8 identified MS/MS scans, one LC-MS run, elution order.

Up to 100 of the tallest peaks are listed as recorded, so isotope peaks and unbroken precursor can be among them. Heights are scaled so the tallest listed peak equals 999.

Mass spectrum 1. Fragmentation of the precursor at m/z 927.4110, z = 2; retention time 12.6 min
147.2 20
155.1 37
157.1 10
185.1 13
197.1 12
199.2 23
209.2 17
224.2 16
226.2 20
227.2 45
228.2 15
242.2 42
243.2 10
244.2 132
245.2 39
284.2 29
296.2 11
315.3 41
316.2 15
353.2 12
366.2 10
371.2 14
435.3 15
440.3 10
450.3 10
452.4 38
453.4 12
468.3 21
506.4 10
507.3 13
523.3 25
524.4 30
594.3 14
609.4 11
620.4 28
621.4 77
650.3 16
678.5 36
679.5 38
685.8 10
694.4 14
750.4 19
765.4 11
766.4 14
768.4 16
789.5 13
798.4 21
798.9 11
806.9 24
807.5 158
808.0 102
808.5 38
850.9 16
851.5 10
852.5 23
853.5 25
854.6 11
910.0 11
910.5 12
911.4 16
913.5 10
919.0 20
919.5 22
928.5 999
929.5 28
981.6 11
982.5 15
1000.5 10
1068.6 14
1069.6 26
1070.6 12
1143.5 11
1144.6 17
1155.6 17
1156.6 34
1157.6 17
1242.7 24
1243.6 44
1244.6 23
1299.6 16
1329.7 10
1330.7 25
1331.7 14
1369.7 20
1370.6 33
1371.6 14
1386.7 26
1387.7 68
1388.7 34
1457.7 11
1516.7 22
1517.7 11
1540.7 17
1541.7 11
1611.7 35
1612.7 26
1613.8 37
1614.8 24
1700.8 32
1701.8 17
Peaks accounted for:
y1 147.2
y2 244.2
y3 315.3
y4 452.4
y6 678.5
y7 765.4
y8 852.5
y9 981.6
y10 1068.6
y11 1155.6
y12 1242.7
y12++ 621.4
y13 1329.7
y14 1386.7
y16++ 806.9
b2 155.1
b3 242.2
b5 468.3
y2-H2O 226.2
y2-NH3 227.2
y4-NH3 435.3
y14-NH3 1369.7
b3-H2O 224.2
b5-H2O 450.3
b6-H2O 507.3
b7-H2O 594.3
b9-H2O 768.4
a5 440.3
y4 M+1 453.4
Candidate: GPSPEGSSSSESSPEHAPK
Conf.: 99%

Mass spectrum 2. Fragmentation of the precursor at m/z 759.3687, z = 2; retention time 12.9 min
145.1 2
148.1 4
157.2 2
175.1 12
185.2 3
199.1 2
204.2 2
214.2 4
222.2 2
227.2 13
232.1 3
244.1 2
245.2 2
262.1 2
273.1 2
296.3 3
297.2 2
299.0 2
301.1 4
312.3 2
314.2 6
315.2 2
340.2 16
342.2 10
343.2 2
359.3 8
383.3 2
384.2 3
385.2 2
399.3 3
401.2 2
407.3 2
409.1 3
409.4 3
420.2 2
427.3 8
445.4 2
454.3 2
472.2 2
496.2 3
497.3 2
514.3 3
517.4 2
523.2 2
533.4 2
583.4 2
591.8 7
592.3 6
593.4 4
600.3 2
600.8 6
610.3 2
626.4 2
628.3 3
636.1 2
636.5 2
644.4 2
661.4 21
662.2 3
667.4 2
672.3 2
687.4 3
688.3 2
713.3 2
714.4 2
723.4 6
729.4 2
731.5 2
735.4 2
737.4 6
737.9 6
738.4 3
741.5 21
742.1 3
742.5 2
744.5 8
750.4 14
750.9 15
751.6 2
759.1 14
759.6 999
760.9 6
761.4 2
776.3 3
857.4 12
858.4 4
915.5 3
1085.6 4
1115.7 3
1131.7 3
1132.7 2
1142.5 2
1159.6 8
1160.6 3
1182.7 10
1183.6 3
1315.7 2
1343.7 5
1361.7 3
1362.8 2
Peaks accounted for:
y1 175.1
y2 262.1
y3 359.3
y5 517.4
y7 661.4
y10++ 523.2
y12++ 600.3
y14++ 687.4
b2 145.1
b3 232.1
b9 857.4
b13 1159.6
b15 1343.7
y1-H2O 157.2
y2-NH3 245.2
y3-NH3 342.2
y9-NH3 915.5
y11-NH3 1085.6
b3-H2O 214.2
b4-H2O 301.1
b13-NH3 1142.5
a3 204.2
a15 1315.7
p-H2O++ 750.4
b9 M+1 858.4
b13 M+1 1160.6
Candidate: SGSSPGLRDGSGTPSR
Conf.: 99%

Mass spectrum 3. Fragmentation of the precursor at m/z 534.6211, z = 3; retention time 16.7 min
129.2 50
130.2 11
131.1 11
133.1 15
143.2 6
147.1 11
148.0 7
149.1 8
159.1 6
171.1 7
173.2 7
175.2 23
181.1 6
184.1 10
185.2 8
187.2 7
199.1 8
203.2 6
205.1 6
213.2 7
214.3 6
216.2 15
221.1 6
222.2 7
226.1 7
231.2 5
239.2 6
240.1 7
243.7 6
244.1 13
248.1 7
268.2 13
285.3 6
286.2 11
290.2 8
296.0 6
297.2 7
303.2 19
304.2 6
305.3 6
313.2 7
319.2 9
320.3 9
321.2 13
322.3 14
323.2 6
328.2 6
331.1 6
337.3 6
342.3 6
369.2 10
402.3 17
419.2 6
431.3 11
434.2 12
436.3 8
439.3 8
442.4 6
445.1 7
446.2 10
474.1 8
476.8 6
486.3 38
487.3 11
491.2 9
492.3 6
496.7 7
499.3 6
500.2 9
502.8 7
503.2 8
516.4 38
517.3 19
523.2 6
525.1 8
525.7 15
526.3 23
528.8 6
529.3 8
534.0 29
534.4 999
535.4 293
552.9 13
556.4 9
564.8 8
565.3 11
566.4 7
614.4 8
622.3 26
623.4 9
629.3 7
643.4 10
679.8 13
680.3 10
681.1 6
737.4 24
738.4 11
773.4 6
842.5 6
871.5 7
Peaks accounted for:
y1 175.2
y4 486.3
y5 614.4
y8 871.5
y8++ 436.3
y10++ 564.8
y11++ 629.3
b2 244.1
b4 474.1
y4 M+1 487.3
Candidate: NETEKESGLKPTLR
Conf.: 90%

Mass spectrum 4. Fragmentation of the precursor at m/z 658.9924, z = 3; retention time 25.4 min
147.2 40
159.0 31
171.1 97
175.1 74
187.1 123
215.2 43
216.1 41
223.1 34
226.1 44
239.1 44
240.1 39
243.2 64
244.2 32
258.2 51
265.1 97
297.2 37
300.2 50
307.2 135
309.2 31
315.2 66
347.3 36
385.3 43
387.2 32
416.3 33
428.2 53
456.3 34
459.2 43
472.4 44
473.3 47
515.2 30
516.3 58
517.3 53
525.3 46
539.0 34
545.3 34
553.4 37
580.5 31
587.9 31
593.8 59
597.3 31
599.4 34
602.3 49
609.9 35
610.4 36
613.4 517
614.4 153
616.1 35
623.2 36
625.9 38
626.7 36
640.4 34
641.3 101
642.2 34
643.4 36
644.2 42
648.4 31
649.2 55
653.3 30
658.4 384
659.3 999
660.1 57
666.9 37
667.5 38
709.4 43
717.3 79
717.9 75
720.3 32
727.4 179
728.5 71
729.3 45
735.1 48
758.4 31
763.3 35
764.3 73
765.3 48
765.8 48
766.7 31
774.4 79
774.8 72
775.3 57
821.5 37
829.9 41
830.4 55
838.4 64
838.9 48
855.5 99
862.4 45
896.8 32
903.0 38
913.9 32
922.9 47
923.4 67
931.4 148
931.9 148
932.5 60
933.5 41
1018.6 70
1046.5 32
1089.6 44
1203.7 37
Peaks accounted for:
y1 175.1
y4 459.2
y5 516.3
y6 613.4
y6++ 307.2
y7 727.4
y8 855.5
y9 1018.6
y10 1089.6
y10++ 545.3
y11 1203.7
y11++ 602.3
y12++ 666.9
y13++ 717.3
y14++ 774.4
y16++ 903.0
y17++ 931.4
b2 171.1
b3 300.2
b4 428.2
b6 643.4
y3-NH3 385.3
y7-H2O 709.4
b5-NH3 525.3
y6 M+1 614.4
y7 M+1 728.5
Candidate: LGEQNTENAYKNPGGNLR
Conf.: 99%

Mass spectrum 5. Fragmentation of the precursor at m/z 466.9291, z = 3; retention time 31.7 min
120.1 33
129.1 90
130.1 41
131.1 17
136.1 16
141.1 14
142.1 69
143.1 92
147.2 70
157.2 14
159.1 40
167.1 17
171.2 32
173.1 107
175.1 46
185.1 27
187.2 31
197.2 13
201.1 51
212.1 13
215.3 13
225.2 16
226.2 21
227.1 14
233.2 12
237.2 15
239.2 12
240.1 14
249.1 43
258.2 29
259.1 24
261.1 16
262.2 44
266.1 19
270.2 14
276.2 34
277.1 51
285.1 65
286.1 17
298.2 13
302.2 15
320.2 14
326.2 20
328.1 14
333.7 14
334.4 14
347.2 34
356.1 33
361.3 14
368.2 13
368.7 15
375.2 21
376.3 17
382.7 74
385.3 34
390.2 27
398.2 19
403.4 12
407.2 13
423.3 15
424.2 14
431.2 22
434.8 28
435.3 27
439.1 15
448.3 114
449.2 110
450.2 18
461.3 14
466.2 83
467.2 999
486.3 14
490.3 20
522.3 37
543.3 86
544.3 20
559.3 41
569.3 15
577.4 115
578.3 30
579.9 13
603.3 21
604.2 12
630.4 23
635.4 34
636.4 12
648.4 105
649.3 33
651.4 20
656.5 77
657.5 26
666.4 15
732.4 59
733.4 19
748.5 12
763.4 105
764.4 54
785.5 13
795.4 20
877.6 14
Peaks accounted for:
y1 147.2
y2 262.2
y3 375.2
y5 635.4
y6 748.5
y9++ 543.3
y11+++ 448.3
b6 651.4
b6++ 326.2
b7++ 382.7
b10++ 569.3
y1-H2O 129.1
imm F 120.1
y5 M+1 636.4
Candidate: GKQHAEILFLDK
Conf.: 99%

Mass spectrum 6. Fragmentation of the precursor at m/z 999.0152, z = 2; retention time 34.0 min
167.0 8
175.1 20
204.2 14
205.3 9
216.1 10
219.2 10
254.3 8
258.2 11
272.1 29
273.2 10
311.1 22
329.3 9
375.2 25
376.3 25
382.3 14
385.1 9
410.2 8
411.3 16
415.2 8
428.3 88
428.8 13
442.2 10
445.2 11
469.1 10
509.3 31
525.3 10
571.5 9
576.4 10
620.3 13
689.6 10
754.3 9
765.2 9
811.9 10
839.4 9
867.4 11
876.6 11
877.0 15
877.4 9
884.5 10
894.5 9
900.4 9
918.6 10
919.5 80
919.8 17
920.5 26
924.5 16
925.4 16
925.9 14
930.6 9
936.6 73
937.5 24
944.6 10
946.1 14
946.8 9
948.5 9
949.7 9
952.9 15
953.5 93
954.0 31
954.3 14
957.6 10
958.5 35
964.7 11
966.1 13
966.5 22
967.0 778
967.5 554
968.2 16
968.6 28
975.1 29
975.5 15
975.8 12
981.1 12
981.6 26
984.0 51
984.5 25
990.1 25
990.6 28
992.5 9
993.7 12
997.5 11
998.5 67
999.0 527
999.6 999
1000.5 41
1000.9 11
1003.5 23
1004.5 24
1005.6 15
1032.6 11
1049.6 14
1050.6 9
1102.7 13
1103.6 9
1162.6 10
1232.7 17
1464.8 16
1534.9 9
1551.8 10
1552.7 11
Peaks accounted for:
y1 175.1
y2 272.1
y3 428.3
y8 936.6
y13 1464.8
b3 375.2
y3-NH3 411.3
y8-NH3 919.5
y11-NH3 1232.7
p-H2O++ 990.1
y8 M+1 937.5
Candidate: M[Oxidation]VQASSQSLLPPAQDRPR
Conf.: 99%

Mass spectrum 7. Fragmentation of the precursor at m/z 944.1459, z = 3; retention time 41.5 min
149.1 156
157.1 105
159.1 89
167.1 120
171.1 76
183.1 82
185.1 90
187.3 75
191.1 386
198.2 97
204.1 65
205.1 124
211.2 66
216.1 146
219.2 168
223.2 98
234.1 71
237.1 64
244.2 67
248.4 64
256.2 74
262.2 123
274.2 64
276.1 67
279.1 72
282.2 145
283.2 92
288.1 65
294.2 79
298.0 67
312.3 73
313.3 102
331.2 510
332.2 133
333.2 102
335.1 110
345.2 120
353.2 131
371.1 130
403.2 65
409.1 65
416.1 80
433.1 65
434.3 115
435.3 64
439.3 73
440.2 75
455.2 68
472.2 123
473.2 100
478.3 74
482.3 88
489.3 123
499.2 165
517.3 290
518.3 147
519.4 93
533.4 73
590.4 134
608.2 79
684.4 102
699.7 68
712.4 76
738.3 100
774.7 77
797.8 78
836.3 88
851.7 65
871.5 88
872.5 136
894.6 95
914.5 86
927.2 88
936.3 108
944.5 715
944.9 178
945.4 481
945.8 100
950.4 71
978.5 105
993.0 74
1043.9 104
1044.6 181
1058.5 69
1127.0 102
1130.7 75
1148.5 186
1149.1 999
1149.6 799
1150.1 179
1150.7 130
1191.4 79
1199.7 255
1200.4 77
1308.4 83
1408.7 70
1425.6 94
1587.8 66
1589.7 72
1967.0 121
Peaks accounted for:
y2 234.1
y3 331.2
y6 590.4
y8 774.7
y9 871.5
y12 1130.7
y17 1587.8
y18++ 872.5
y21++ 993.0
y22++ 1043.9
y24++ 1148.5
b2 219.2
b4 434.3
b14++ 699.7
b18++ 894.6
b25++ 1200.4
y2-H2O 216.1
y3-H2O 313.3
y21-H2O 1967.0
b4-H2O 416.1
b5-H2O 517.3
a2 191.1
Candidate: AFNTTPLTSGPRPGDSTSATPAIASTPSK
Conf.: 99%

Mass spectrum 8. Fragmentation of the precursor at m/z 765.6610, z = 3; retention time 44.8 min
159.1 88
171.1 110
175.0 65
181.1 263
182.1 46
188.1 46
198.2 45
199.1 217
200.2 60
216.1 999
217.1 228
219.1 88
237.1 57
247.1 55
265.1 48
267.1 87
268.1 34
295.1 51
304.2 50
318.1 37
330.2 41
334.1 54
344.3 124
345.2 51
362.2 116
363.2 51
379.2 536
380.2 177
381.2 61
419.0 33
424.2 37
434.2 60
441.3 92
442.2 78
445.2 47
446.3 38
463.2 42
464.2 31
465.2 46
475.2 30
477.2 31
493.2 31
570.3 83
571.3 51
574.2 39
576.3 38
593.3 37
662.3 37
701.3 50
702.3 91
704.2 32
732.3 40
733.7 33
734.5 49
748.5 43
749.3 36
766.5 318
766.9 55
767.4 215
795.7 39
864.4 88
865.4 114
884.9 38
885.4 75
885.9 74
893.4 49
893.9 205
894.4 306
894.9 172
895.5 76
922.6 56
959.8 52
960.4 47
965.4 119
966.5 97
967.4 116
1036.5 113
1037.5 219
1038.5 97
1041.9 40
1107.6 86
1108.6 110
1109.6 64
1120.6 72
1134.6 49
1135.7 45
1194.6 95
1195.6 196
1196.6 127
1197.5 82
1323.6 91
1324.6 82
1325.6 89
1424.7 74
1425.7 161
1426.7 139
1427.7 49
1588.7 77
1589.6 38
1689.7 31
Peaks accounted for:
y1 175.0
y2 304.2
y3 441.3
y4 570.3
y5 701.3
y6 864.4
y7 965.4
y8 1036.5
y9 1107.6
y10 1194.6
y11 1323.6
y11++ 662.3
y12 1424.7
y15++ 893.9
b2 216.1
b3 379.2
b2-H2O 198.2
b2-NH3 199.1
b3-NH3 362.2
b4-NH3 493.2
a2 188.1
b3 M+1 380.2
y11 M+1 1324.6
Candidate: SQYMPTYTESAATYMEHER
Conf.: 99%

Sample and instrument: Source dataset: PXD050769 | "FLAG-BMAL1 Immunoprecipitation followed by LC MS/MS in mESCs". Material from Mus musculus was analysed. Nuclear extracts; anti-FLAG IP on Protein G magnetic beads; on-bead reduction, alkylation, trypsin digestion; C18 desalting. nanoLC (50 cm C18, 60 min gradient) on Orbitrap Fusion Lumos, positive DDA, HCD with ion-trap MS2. Sample details: strain: embryonic stem cells; material: nuclear extract; genotype: FLAG-BMAL1 expressing; treatment: anti-FLAG immunoprecipitation; extract: anti-FLAG pull-down, on-bead tryptic digest. Proteolytic enzyme: trypsin. Acquired with HCD fragmentation. Fragment masses are of low resolution, good to about 0.5 m/z.